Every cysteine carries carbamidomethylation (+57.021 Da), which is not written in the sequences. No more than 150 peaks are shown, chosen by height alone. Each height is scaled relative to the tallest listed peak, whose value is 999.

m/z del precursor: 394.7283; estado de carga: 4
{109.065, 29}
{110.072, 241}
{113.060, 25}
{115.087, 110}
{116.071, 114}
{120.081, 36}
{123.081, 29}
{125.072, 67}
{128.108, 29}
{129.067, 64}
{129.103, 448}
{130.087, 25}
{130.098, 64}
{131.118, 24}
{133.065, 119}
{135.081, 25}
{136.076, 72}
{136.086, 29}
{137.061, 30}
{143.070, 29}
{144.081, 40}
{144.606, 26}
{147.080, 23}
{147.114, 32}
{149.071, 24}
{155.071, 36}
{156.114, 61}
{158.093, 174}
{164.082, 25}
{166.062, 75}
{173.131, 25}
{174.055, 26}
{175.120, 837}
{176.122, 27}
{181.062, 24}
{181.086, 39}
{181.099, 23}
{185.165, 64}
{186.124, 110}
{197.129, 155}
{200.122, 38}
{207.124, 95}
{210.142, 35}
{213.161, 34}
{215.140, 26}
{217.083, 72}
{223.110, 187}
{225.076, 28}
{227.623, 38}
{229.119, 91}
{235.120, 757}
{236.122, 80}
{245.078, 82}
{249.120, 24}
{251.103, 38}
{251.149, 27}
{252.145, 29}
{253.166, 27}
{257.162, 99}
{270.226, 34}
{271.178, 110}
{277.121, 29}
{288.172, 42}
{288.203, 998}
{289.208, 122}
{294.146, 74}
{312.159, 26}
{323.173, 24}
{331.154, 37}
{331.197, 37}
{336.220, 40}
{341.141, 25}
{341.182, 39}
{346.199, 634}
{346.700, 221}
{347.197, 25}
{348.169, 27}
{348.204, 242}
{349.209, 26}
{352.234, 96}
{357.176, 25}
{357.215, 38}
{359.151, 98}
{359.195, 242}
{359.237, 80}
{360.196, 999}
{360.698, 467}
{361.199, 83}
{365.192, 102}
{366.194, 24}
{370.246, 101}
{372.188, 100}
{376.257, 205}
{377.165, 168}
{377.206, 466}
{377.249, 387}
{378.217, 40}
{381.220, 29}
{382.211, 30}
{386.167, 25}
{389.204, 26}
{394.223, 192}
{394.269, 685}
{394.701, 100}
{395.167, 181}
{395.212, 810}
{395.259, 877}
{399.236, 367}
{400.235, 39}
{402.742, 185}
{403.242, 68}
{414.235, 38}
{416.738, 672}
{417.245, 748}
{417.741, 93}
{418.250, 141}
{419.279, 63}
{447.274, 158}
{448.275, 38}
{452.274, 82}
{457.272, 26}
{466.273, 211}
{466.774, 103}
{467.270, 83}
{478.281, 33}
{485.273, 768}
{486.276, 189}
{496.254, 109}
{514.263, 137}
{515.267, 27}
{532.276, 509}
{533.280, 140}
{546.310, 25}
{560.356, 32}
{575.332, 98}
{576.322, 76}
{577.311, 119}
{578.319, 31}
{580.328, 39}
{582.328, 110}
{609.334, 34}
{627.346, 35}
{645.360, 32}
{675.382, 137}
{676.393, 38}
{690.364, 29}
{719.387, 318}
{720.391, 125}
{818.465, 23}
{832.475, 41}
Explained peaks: imm H (110.072), b3-H2O++ (120.081), b2+ (129.067), y2++ (144.606), y1-NH3+ (158.093), y1+ (175.120), y1+ iso1 (176.122), internal LV-CO (185.165), internal GK (186.124), internal PH-CO (207.124), internal LV (213.161), internal DQ[Deamidated]-CO (217.083), internal LD (229.119), internal PH (235.120), internal PH iso1 (236.122), internal DQ[Deamidated] (245.078), internal HL (251.149), b3+ (257.162), y2-NH3+ (271.178), y2+ (288.203), y2+ iso1 (289.208), internal PHL (348.204), internal PHL iso1 (349.209), b4-H2O+ (352.234), internal KLD (357.215), b7++ (360.196), b7++ iso1 (360.698), b7++ iso2 (361.199), b4+ (370.246), y3-H2O+ (399.236), y3-H2O+ iso1 (400.235), internal GKLD (414.235), b8++ (416.738), y3+ (417.245), y3+ iso1 (418.250), internal PHLV (447.274), internal PHLV iso1 (448.275), b9-H2O++ (457.272), b9++ (466.273), b9++ iso1 (466.774), b5-H2O+ (467.270), b5+ (485.273), b5+ iso1 (486.276), y4-H2O+ (514.263), y4-H2O+ iso1 (515.267), y4+ (532.276), y4+ iso1 (533.280), y9++ (546.310), internal PHLVL (560.356), b11++ (580.328), b6+ (582.328), y5-H2O+ (627.346), y5+ (645.360), internal PHLVLD (675.382), b7+ (719.387), b7+ iso1 (720.391), b8+ (832.475)
Match: AGKLDPHLVLDQ[Deamidated]LR (0.99)
Share of listed intensity explained: 54%
Bond coverage: 12 of 13
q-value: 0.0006
Observed mass: 1574.884 Da
Residues whose order the peaks leave open: A1-G2

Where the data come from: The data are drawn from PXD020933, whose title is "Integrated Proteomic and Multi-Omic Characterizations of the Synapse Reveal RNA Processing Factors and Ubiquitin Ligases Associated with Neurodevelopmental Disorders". The study's record names Homo sapiens and Mus musculus. Sample details: material: cortex; genotype: wild type; treatment: immunoprecipitation with anti-CUL3; time: adult; extract: immunoprecipitate. The proteins were cleaved with trypsin. Measured on Q Exactive (HCD).